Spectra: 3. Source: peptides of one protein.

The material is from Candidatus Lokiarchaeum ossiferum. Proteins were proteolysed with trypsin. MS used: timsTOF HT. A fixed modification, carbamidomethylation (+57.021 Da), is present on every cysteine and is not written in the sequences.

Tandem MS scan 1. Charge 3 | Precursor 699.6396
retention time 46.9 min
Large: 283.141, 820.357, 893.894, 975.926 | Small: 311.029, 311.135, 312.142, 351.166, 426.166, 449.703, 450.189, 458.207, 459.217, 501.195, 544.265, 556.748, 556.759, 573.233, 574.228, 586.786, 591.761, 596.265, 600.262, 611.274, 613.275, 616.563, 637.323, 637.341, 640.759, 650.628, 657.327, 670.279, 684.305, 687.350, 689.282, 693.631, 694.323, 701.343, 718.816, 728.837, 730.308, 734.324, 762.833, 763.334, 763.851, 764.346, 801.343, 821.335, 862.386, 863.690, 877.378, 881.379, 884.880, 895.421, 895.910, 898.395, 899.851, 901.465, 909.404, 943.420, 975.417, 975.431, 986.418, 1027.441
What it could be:
* FYFDGMTHISPASYEGM[+15.9949]K - very strong
Labelled peaks: y16^2+ (893.894); a2 (283.141); y15^2+ (820.357); b4 (573.233); y8^2+ (449.703); b10^2+ (600.262); y17^2+ (975.431); b2 (311.135); y7 (801.343); b12^2+ (684.305); y8 (898.395); y16^3+ (596.265); int. YFD (426.166); y6 (730.308); y16-18^2+ (884.880); y14^2+ isotope (763.334); y17-64^2+ (943.420); y14^2+ (762.833); b3 (458.207); b9^2+ (556.748); y3 (351.166); prec-18^3+ (693.631); y13^2+ (734.324); b13-18^2+ (718.816); y8-17 (881.379)

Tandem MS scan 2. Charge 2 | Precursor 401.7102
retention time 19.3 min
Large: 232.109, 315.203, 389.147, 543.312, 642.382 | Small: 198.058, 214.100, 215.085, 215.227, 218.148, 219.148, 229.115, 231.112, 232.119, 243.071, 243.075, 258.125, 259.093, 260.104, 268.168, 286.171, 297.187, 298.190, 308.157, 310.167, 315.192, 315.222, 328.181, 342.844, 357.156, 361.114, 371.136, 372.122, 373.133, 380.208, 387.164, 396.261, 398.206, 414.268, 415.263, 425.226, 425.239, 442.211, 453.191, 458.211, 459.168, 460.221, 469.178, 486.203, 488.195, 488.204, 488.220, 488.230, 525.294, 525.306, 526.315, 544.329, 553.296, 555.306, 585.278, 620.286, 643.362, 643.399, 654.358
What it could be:
* CVEVPAK - very strong
Labelled peaks: y3 (315.203); y5 (543.312); a2 (232.109); b3 (389.147); y6 (642.382); y4 (414.268); b2 (260.104); b5 (585.278); a4 (460.221); b4 (488.220); int. VEVP (425.239); y2 (218.148); y5-18 (525.306); y4-18 (396.261); b3-18 (371.136)

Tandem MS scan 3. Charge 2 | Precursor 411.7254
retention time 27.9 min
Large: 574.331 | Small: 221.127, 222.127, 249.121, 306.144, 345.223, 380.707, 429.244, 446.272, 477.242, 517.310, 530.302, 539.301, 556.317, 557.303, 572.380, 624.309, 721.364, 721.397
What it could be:
* TFGATGLR - very strong
Labelled peaks: y6 (574.331); a2 (221.127); y7 (721.397); y4 (446.272); y5 (517.310); y6-18 (556.317); y6-17 (557.303); y4-17 (429.244); y3 (345.223); b3 (306.144); b2 (249.121)

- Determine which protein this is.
  Aromatic-amino-acid aminotransferase 2 (NEF87_002444, A0ABY6HUD6).

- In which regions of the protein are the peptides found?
  CVEVPAK (137-143), FYFDGMTHISPASYEGMK (205-222), TFGATGLR (234-241).

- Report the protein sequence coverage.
  covered=33; length=389 residues; coverage=8%